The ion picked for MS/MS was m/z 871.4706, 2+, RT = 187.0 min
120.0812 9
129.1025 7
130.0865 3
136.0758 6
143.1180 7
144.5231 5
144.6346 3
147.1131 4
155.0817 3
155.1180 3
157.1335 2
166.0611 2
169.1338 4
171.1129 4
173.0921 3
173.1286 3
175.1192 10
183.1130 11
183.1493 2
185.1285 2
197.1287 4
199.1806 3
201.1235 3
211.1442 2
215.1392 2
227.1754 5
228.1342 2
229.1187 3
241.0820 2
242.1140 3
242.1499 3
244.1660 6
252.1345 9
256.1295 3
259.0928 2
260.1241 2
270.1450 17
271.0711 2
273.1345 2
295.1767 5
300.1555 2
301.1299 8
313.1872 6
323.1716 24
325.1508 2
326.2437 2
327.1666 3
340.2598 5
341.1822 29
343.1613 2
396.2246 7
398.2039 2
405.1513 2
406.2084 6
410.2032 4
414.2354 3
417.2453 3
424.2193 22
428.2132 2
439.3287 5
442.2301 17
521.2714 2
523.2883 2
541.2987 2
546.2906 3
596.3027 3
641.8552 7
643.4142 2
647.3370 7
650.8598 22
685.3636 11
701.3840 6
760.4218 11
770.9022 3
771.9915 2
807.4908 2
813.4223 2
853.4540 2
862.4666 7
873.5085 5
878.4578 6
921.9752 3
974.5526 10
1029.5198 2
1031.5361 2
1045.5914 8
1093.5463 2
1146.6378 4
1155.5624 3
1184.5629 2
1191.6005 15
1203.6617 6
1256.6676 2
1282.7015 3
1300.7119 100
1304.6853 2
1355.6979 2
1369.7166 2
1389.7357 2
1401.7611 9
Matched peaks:
175.1192 → y1 +R
417.2453 → y3 +LE
546.2906 → y4 +E
647.3370 → y5 +T
760.4218 → y6 +L
873.5085 → y7 +I
974.5526 → y8 +T
1045.5914 → y9 +A
1146.6378 → y10 +T
1203.6617 → y11 +G
1300.7119 → y12 +P
650.8598 → y12++
1401.7611 → y13 +T
701.3840 → y13++
183.1130 → b2 +[Delta:H(2)C(2)]-VG
270.1450 → b3 +S
341.1822 → b4 +A
442.2301 → b5 +T
596.3027 → b7 +PG
1282.7015 → y12-H2O
641.8552 → y12-H2O++
252.1345 → b3-H2O
323.1716 → b4-H2O
424.2193 → b5-H2O
521.2714 → b6-H2O
155.1180 → a2
242.1499 → a3
313.1872 → a4
414.2354 → a5
862.4666 → p-H2O++
155.0817 → int PG
173.0921 → int AT
197.1287 → int TI-H2O
199.1806 → int IL-CO
215.1392 → int TI
227.1754 → int IL
242.1140 → int SAT-H2O
256.1295 → int TPG
260.1241 → int SAT
327.1666 → int ATPG
428.2132 → int PGTAT
541.2987 → int PGTATI
Best candidate: [Delta:H(2)C(2)]-VGSATPGTATILTELER
Probability correct: 85%
Modifications: an acetaldehyde adduct on the N-terminus
Precursor mass error: +0.5 ppm
Matched intensity: 66%
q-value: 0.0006
Order taken from the database: V1-G2, L15-E16

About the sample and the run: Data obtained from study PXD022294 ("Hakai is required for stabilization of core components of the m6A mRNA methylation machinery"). Species: Drosophila melanogaster. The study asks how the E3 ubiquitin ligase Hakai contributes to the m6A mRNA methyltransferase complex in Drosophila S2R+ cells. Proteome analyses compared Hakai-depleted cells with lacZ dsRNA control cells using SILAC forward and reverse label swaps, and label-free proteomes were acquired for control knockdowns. Sample details: strain: S2R+; material: cells; genotype: control knockdown (lacZ dsRNA). The digestion used trypsin. The instrument was Q Exactive Plus, and the fragmentation method was HCD.